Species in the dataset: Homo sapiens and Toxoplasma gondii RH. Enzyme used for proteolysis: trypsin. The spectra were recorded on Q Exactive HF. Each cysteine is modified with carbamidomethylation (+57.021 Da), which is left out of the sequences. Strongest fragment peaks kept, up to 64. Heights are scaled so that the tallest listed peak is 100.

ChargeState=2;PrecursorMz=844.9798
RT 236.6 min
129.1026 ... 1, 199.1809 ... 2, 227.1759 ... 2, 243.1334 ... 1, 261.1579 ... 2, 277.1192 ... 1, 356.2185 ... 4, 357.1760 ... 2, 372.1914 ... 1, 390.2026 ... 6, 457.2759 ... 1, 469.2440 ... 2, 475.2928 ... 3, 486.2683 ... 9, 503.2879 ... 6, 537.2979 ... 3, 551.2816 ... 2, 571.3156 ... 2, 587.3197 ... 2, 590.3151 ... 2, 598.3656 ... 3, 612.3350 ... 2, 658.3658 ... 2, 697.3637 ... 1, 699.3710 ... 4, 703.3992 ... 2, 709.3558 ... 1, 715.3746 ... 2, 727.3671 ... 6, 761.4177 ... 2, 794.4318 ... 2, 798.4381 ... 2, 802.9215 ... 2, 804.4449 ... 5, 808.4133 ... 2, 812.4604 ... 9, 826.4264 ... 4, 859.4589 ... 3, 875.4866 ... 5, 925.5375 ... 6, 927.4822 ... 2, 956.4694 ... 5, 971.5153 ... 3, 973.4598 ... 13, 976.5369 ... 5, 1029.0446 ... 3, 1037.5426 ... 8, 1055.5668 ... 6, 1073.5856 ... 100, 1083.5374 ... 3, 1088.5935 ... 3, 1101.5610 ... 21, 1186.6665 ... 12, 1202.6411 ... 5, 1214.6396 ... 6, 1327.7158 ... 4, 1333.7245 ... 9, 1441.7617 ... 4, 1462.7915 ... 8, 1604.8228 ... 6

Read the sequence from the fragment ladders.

In neutral form, the 2+ precursor at m/z 844.9798 has a mass of 1687.945 Da.

y series (read from the C-terminus; start 19.018, water plus a proton):
y 590.3151: +571.2973 = an unresolved gap
y 703.3992: +113.0841 = L/I
y 804.4449: +101.0457 = T
y 875.4866: +71.0417 = A
y 976.5369: +101.0503 = T
y 1073.5856: +97.0487 = P
y 1186.6665: +113.0809 = L/I
y 1333.7245: +147.0580 = F
The whole peptide (MH+) lies 355.23 above the last y ion, matching an unresolved gap

Take a proton (1.007) as the start and read the b series from the N-terminus:
b2 227.1759: +226.1686 = possibly L/I + L/I
b3 356.2185: +129.0426 = E
b4 503.2879: +147.0694 = F

From these steps alone: (226.1686 Da)EFLPTATL(571.2973 Da). Any L could be I.

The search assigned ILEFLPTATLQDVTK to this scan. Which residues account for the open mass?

Gap 226.1686 -> IL (226.168)
Gap 571.2973 -> QDVTK (571.297)
Whole peptide: calculated 1687.940 Da, measured 1687.945.

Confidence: 98%
Fragment ions: 129.1026 [y1-H2O], 199.1809 [a2], 227.1759 [b2], 243.1334 [internal LE], 261.1579 [internal FL], 277.1192 [internal EF], 356.2185 [b3], 357.1760 [internal LQD], 372.1914 [internal LEF-H2O], 390.2026 [internal LEF], 475.2928 [a4], 503.2879 [b4], 537.2979 [y10(2+)], 590.3151 [y5], 598.3656 [b5-H2O], 612.3350 [internal PTATLQ], 658.3658 [y12-H2O(2+)], 703.3992 [y6], 804.4449 [y7], 875.4866 [y8], 976.5369 [y9], 1055.5668 [y10-H2O], 1073.5856 [y10], 1186.6665 [y11], 1333.7245 [y12], 1462.7915 [y13]